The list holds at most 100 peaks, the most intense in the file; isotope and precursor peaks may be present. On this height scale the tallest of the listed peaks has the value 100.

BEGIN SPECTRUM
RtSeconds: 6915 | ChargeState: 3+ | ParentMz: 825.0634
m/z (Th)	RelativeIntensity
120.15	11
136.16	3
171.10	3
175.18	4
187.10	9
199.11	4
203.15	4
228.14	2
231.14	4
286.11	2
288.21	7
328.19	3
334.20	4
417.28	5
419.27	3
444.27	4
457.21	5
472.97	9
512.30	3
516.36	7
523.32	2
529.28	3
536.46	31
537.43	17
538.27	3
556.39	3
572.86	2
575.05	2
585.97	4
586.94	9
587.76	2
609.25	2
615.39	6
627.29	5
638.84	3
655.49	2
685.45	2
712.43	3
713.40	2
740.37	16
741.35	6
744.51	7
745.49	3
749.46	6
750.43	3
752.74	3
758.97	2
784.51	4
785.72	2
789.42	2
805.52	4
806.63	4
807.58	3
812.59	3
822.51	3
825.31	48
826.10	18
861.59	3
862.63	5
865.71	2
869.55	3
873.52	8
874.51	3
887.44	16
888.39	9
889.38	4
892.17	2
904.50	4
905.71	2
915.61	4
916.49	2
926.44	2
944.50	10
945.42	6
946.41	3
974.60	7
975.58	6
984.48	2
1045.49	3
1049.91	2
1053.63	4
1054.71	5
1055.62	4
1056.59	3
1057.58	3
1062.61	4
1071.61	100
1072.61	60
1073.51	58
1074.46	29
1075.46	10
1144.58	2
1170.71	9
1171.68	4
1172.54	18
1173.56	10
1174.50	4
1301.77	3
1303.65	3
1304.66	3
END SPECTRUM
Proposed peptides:
* HNMEDLFGEVMVPTEEVVEIR [confident, 99%]
PTMs: none
Molecular formula: C107H169N27O36S2
Theoretical neutral mass: 2472.1665 Da
Precursor mass error: +0.8 ppm
Share of listed intensity explained: 51%
Bond coverage: 16 of 20
Measured neutral mass: 2472.168 Da
Peptide ends: one end was not made by the enzyme
Residues the ladder does not order: H1-E4, E9-V10
Assignments: 120.15 F immonium | 175.18 y1 | 288.21 y2 | 417.28 y3 | 472.97 b8^2 | 512.30 b4 | 516.36 y4 | 536.46 y9^2 | 585.97 y10^2 | 586.94 b10^2 | 609.25 b5-18 | 615.39 y5 | 627.29 b5 | 740.37 b6 | 744.51 y6 | 745.49 y6 13C | 873.52 y7 | 874.51 y7 13C | 887.44 b7 | 888.39 b7 13C | 926.44 b8-18 | 944.50 b8 | 945.42 b8 13C | 974.60 y8 | 1053.63 y9-18 | 1071.61 y9 | 1072.61 y9 13C | 1170.71 y10 | 1171.68 y10 13C | 1172.54 b10 | 1173.56 b10 13C | 1301.77 y11 | 1303.65 b11

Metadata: Proteins were proteolysed with trypsin. Data were collected with HCD fragmentation on Orbitrap Fusion. Fragments were measured at unit resolution, so match them within 0.5 m/z.